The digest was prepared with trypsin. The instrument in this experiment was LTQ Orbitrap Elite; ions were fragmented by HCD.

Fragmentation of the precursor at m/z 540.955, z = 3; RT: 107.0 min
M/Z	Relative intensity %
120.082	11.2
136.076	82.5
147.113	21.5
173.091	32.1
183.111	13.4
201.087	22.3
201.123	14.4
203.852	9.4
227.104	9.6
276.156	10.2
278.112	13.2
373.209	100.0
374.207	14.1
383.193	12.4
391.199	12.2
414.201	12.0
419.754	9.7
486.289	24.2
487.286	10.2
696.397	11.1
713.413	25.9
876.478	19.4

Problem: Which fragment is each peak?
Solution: y_1 (147.113), y_2 (276.156), y_3 (373.209), y_4 (486.289), y_6 (713.413), y_7 (876.478), b_2 (201.087), y_6-NH3 (696.397), b_4-H2O (383.193), a_2 (173.091), LS-H2O internal (183.111), LS internal (201.123), PE internal (227.104), YN internal (278.112), YNL internal (391.199), imm(Y) (136.076)

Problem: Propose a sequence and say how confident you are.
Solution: AELSASSVYNLLPEK
Probability correct: 99%